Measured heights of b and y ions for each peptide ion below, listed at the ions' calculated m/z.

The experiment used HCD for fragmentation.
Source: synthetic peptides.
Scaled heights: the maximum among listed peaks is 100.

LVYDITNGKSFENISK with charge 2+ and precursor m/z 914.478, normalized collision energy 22
147.113 <12> (y1)
213.160 <28> (b2)
234.145 <55> (y2)
376.223 <8> (b3)
461.272 <18> (y4)
491.250 <34> (b4)
590.314 <9> (y5)
604.334 <18> (b5)
669.357 <32> (y12^2)
705.382 <12> (b6)
726.870 <19> (y13^2)
741.367 <20> (b13^2)
808.402 <100> (y14^2)
824.415 <26> (y7)
841.425 <12> (b15^2)
857.936 <12> (y15^2)
1004.541 <13> (b9)
1009.531 <19> (y9)
1123.574 <28> (y10)
1224.622 <48> (y11)

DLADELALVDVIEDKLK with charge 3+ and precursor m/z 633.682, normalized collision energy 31
147.113 <26> (y1)
229.118 <100> (b2)
260.197 <21> (y2)
300.155 <24> (b3)
373.226 <3> (y6^2)
388.292 <24> (y3)
415.182 <6> (b4)
503.319 <26> (y4)
529.808 <6> (y9^2)
586.350 <9> (y10^2)
621.869 <21> (y11^2)
632.361 <29> (y5)
678.411 <21> (y12^2)
728.346 <6> (b7)
742.932 <12> (y13^2)
745.445 <38> (y6)
800.446 <26> (y14^2)
835.964 <65> (y15^2)
841.430 <9> (b8)
844.514 <18> (y7)
959.541 <68> (y8)
1058.609 <56> (y9)
1171.693 <41> (y10)
1242.730 <26> (y11)

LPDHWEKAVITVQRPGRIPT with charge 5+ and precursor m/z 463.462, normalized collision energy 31
120.066 <4> (y1)
211.144 <2> (b2)
217.118 <7> (y2)
398.743 <2> (y7^2)
453.727 <2> (b7^2)
462.772 <23> (y8^2)
489.246 <6> (b8^2)
512.307 <37> (y9^2)
512.651 <4> (y14^3)
538.780 <5> (b9^2)
562.830 <100> (y10^2)
617.691 <4> (y16^3)
619.372 <60> (y11^2)
640.378 <8> (y6)
663.378 <10> (y17^3)
668.907 <25> (y12^2)
701.720 <8> (y18^3)
704.425 <26> (y13^2)
768.473 <5> (y14^2)
778.352 <1> (b6)
832.994 <3> (y15^2)
926.034 <2> (y16^2)

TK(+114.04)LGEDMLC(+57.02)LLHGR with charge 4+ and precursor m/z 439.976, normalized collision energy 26
175.119 <5> (y1)
232.140 <16> (y2)
290.166 <5> (y7^3)
298.187 <5> (y5^2)
322.174 <6> (b5^2)
333.846 <7> (y8^3)
344.193 <19> (b2)
369.199 <36> (y3)
378.203 <69> (y6^2)
379.688 <5> (b6^2)
434.745 <100> (y7^2)
457.277 <9> (b3)
471.904 <6> (y12^3)
482.283 <25> (y4)
500.265 <28> (y8^2)
514.298 <12> (b4)
557.778 <47> (y9^2)
595.367 <27> (y5)
622.300 <9> (y10^2)
643.341 <10> (b5)
650.810 <24> (y11^2)
707.352 <9> (y12^2)
755.398 <28> (y6)
758.368 <33> (b6)
868.482 <8> (y7)
889.408 <10> (b7)

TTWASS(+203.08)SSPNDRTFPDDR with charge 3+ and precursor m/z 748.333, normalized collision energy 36
175.119 <33> (y1)
203.103 <7> (b2)
290.146 <82> (y2)
389.182 <2> (b3)
453.725 <6> (y7^2)
502.226 <6> (y4)
616.786 <6> (y10^2)
649.294 <2> (y5)
660.302 <3> (y11^2)
703.818 <2> (y12^2)
747.329 <8> (b12^2)
750.342 <6> (y6)
892.390 <3> (y14^2)
906.443 <3> (y7)
919.913 <14> (b15^2)
927.909 <5> (y15^2)
1011.427 <9> (b8)
1020.948 <100> (y16^2)
1021.470 <50> (y8)

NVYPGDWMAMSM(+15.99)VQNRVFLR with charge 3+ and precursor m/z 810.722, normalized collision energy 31
175.119 <7> (y1)
214.119 <54> (b2)
377.182 <27> (b3)
633.343 <4> (y10^2)
698.863 <4> (y11^2)
734.382 <11> (y12^2)
799.902 <12> (y13^2)
892.941 <20> (y14^2)
950.455 <5> (y15^2)
978.966 <14> (y16^2)
1027.492 <100> (y17^2)
1109.024 <34> (y18^2)